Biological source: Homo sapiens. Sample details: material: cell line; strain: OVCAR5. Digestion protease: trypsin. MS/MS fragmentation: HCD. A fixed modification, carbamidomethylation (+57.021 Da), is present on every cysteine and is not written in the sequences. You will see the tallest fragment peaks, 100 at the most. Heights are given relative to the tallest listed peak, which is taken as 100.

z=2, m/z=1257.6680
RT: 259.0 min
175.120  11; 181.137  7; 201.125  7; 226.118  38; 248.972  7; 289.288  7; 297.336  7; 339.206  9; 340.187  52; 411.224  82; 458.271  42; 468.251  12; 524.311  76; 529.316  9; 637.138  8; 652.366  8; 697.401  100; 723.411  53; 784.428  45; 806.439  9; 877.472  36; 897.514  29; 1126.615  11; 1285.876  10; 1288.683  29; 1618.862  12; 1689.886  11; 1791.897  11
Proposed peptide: LVQAIQATAETVYDILSPAAPVSR selected as M+1 (0.45); alternatively LVQAIQ(deam)ATAETVYDILSPAAPVSR (0.25); alternatively LVQ(deam)AIQATAETVYDILSPAAPVSR (0.20)
Source protein: Autophagy-related protein 2 homolog A (ATG2A, Q2TAZ0); Taxon: Homo sapiens
Marked peaks (top candidate):
mz,ion
175.120,y1+
458.271,y4+
529.316,y5+
697.401,y7+
784.428,y8+
897.514,y9+
1288.683,y12+
1126.615,b11+